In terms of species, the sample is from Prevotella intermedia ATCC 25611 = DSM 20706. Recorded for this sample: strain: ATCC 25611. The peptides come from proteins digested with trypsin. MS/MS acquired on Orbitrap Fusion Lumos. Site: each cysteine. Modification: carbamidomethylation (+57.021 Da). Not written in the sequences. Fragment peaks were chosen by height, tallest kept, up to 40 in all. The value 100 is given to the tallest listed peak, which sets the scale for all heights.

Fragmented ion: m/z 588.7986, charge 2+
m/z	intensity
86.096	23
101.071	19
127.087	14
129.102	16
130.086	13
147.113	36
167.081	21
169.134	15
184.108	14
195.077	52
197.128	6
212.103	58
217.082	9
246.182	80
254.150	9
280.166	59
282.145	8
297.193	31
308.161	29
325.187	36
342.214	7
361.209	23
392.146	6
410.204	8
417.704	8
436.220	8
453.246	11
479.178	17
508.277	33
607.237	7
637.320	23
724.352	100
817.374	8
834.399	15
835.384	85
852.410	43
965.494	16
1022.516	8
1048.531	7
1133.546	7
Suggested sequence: [Delta:H(2)C(2)]-QGLQSEFDVK (0.80) or none of these (0.20)
Observed mass: 1175.583 Da
Explained peaks: 86.10 = L/I immonium, 101.07 = Q immonium, 127.09 = a1, 129.10 = y1-H2O, 130.09 = y1-NH3, 147.11 = y1, 184.11 = a2, 195.08 = b2-NH3, 212.10 = b2, 217.08 = internal SE, 246.18 = y2, 297.19 = a3, 308.16 = b3-NH3, 325.19 = b3, 361.21 = y3, 392.15 = internal EFD, 417.70 = y7-H2O++, 436.22 = b4-NH3, 453.25 = b4, 479.18 = internal SEFD, 508.28 = y4, 637.32 = y5, 724.35 = y6, 834.40 = y7-H2O, 835.38 = y7-NH3, 852.41 = y7, 965.49 = y8, 1022.52 = y9